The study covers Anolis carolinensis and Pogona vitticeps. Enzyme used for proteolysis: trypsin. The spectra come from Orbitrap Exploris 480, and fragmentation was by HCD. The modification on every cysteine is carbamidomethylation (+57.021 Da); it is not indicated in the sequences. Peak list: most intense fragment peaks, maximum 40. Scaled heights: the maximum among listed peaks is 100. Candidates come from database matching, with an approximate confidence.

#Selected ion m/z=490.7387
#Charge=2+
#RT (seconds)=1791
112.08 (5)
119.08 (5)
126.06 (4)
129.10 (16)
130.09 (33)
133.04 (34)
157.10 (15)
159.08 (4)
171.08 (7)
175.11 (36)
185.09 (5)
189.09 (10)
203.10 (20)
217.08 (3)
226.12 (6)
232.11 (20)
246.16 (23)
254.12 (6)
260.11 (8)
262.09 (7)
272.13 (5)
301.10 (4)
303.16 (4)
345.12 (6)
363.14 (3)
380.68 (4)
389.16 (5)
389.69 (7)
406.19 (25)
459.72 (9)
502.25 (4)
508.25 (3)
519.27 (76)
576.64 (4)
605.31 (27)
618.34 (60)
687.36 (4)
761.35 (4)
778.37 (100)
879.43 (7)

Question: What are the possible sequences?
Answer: TTCVLCAR - secure

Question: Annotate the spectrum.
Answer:
ion	m/z
y2 +AR	246.16
y3 +C	406.19
y4 +L	519.27
y5 +V	618.34
y6 +C	778.37
y6(2+)	389.69
y7 +T	879.43
b2 +TT	203.10
b3 +C	363.14
y3-NH3	389.16
y4-NH3	502.25
y6-NH3	761.35
b2-H2O	185.09
b3-H2O	345.12
a2	175.11
internal CV-CO	232.11
internal CV	260.11
internal TC	262.09
imm. C(cam)	133.04

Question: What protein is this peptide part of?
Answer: Myomesin 2 (MYOM2, G1KDJ6, Anolis carolinensis), residues 56 to 63 (not unique: other genes encoding it, 1).

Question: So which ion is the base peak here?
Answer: m/z 778.37 is identified as y6, representing the last 6 residues (CVLCAR), charge 1+.

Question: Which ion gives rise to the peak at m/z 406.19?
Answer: The ion y3 gives the peak at m/z 406.19; it corresponds to the last 3 residues (CAR), charge 1+.